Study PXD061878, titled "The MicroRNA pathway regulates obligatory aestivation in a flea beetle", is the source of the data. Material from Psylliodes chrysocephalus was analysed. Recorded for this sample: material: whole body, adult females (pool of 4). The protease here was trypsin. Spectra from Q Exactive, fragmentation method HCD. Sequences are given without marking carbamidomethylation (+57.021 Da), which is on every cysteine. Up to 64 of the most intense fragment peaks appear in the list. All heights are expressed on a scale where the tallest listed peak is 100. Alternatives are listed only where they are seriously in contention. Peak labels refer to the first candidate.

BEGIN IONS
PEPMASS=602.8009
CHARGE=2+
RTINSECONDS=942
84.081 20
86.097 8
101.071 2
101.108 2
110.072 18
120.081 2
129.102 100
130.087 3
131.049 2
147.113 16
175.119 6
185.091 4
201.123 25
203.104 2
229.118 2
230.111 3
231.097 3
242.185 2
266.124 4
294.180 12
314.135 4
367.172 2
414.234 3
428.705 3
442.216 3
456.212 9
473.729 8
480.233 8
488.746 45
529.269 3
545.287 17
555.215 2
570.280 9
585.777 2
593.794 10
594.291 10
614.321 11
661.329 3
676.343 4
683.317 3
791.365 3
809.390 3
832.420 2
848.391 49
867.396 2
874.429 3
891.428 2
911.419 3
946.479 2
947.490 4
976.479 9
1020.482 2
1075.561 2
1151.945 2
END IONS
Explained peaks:
147.113: y1 +K
294.180: y2 +F
676.343: y6
791.365: y7 +D
848.391: y8 +G
976.479: y9 +K
488.746: y9^2
545.287: y10^2 +L
229.118: b2 +DL
414.234: b4 +KG
529.269: b5 +D
911.419: b9
456.212: b9^2
129.102: y1-H2O
130.087: y1-NH3
480.233: y9-NH3^2
201.123: a2
593.794: precursor-H2O^2
594.291: precursor-NH3^2
242.185: int LK
84.081: immonium K-NH3
86.097: immonium L/I
101.108: immonium K
110.072: immonium H
120.081: immonium F
Proposed sequence: DLKGDTSGHFK (very strong, 99%)
Mods: none | Chemical formula: C52H81N15O18 | Mass error: -1.0 ppm | Cleavages seen: 7 of 10 | From protein: Annexin (PSYICH_LOCUS8750, A0A9P0GAD9) | Residues: 146-156 | Organism: Psylliodes chrysocephalus | Precursor neutral mass: 1203.587 Da